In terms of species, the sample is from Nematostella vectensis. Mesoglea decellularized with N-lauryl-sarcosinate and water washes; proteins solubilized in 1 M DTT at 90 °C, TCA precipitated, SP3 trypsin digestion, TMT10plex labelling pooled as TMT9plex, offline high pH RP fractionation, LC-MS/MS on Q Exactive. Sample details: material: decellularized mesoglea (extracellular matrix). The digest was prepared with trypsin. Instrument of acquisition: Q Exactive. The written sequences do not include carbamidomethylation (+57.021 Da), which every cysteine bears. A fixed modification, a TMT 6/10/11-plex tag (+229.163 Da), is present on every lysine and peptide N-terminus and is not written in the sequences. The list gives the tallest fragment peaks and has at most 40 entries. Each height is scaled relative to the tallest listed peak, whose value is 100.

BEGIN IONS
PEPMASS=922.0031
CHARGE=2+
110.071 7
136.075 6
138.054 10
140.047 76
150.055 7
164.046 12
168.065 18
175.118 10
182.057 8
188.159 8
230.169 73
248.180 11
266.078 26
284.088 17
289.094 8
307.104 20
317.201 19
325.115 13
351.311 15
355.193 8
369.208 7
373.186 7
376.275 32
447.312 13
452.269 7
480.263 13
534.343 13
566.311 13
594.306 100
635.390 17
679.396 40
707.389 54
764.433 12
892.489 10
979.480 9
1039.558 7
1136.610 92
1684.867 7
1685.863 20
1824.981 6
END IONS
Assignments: 376.275 [y1], 447.312 [y2], 534.343 [y3], 635.390 [y4], 764.433 [y5], 892.489 [y6], 1039.558 [y7], 1136.610 [y8], 317.201 [b1], 480.263 [b2], 594.306 [b3], 707.389 [b4], 452.269 [a2], 566.311 [a3], 679.396 [a4], 373.186 [int(PFQ)], 136.075 [imm Y], 230.169 [whole tag]
Matches:
#1 SYNIPFQETSAK (confident, 99%)
Modifications: only the fixed ones
Molecular formula: C78[13C]8H133N17[15N]2O25
Share of listed intensity explained: 62%
Source protein: small monomeric GTPase (NEMVEDRAFT_v1g247341, A7STP5)